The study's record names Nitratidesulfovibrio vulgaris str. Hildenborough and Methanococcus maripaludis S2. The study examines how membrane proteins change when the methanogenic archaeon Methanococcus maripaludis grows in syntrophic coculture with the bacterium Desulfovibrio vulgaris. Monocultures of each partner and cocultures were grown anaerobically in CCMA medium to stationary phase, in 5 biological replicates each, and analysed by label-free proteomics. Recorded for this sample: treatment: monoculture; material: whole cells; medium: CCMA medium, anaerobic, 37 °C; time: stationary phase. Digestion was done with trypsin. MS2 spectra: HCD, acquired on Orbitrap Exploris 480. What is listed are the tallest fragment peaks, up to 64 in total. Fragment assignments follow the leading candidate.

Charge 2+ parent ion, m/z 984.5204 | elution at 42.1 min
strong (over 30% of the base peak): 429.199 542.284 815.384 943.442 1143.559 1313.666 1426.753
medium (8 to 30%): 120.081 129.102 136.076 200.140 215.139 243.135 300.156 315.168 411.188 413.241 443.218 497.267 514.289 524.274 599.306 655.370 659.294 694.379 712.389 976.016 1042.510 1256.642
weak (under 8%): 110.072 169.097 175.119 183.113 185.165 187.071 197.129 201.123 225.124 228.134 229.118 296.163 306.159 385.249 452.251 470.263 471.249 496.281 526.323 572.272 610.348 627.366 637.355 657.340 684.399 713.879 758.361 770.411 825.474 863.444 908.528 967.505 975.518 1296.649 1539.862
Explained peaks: y12 (1313.666), y10 (1143.559), b4 (429.199), y13 (1426.753), y8 (943.442), b5 (542.284), y7 (815.384), b4-H2O (411.188), y9 (1042.510), b7 (712.389), y11 (1256.642), y5 (659.294), a5 (514.289), IAD internal (300.156), b2 (243.135), a2 (215.139), b5-H2O (524.274), IADI internal (413.241), y3 (443.218), VQ-CO internal (200.140), b6 (655.370), parent-H2O²⁺ iso1 (976.016), b7-H2O (694.379), TV-H2O internal (183.113), y13²⁺ (713.879), b8 (825.474), b3-H2O (296.163), imm H (110.072), y1 (175.119), y12²⁺ (657.340), y12-NH3 (1296.649), y6 (758.361), a7 (684.399), parent-H2O²⁺ (975.518), TV internal (201.123), b6-H2O (637.355), DI internal (229.118), y2 (306.159), y16²⁺ (863.444), AD internal (187.071), b2-H2O (225.124), VQ internal (228.134)
Candidates, best first:
1. EIADILGITVQGVSEHMR 99%
Modifications: none
Precursor error: +5.9 ppm
Share of listed intensity explained: 83%
Bond coverage: 14 of 17
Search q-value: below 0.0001
Protein match: Conserved hypothetical archaeal protein (MMP1052, Q6LYD9)
Position in protein: 26-43
Taxon: Methanococcus maripaludis
Observed mass: 1967.026 Da